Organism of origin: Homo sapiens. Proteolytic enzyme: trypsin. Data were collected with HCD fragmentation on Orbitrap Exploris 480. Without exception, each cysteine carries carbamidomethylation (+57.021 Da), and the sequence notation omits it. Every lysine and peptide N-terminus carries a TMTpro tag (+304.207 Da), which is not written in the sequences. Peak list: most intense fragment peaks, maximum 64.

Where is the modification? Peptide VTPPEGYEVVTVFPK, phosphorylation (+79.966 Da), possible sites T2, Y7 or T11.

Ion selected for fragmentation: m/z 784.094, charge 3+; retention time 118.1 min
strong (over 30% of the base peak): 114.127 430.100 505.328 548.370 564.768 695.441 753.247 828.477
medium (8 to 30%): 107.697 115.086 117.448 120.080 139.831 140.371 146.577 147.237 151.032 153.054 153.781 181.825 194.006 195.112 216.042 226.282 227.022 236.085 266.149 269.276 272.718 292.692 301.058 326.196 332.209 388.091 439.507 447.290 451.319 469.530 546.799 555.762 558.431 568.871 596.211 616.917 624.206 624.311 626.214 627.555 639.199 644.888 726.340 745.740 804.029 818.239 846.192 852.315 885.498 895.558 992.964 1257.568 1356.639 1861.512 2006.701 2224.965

y5 at 895.558, b8 at 1257.568 and b9 at 1356.639 will fit Y7 but will not fit T11. Modification at Y7 explains b2 at 505.328, b5 at 828.477 and b6 at 885.498; modification at T2 does not. Modification site Y7, peptide VTPPEGY[+79.9663]EVVTVFPK.

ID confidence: 99%
Fragment matches: 120.08 is imm. F | 216.04 is imm. Y(ph) | 430.10 is internal-EGY[+79.9663] | 451.32 is y1 | 505.33 is b2 | 548.37 is y2 | 624.21 is internal-PPEGY[+79.9663] | 695.44 is y3 | 753.25 is internal-PPEGY[+79.9663]E | 828.48 is b5 | 885.50 is b6 | 895.56 is y5 | 1257.57 is b8 | 1356.64 is b9